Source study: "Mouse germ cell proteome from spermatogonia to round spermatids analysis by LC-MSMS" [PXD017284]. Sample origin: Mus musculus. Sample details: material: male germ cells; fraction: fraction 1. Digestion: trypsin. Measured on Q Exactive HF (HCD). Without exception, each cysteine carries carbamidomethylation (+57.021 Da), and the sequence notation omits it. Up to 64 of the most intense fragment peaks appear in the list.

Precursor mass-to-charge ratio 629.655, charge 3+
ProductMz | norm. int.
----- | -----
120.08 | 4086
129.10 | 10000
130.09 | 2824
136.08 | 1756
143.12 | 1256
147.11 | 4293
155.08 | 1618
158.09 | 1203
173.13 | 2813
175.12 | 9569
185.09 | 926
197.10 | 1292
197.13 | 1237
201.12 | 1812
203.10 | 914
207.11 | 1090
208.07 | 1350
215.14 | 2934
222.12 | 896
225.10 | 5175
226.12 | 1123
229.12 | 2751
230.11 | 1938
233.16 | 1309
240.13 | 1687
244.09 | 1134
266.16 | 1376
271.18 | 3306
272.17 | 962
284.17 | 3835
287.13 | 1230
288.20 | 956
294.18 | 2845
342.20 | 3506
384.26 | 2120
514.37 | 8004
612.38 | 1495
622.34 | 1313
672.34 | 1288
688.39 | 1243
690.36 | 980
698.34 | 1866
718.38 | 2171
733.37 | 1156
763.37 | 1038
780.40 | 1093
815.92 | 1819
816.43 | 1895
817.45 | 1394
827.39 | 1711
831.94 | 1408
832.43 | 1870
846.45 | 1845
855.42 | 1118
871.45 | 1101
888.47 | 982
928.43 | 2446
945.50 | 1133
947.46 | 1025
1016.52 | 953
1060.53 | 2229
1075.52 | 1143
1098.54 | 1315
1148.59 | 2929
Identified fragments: y1 = 147.11 | y2 = 284.17 | y6 = 698.34 | y7 = 827.39 | y8 = 928.43 | y10 = 1098.54 | y16++ = 831.94 | b2 = 225.10 | b7 = 690.36 | b9 = 846.45 | y1-H2O = 129.10 | y1-NH3 = 130.09 | y2-H2O = 266.16 | b7-H2O = 672.34 | a2 = 197.10
Suggested sequence: SHPPIGTVGLTEDEAVHK
P(correct): 0.99
Mods: none
Chemical formula: C82H131N23O28
Theoretical neutral mass: 1885.9534 Da
Share of listed intensity explained: 30%
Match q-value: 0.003
Protein match: Glutathione reductase, mitochondrial (Gsr, P47791)
Residues: 395-412
Specificity: one end was not made by the enzyme
Residues the ladder does not order: S1-H2, P3-T7, D13-V16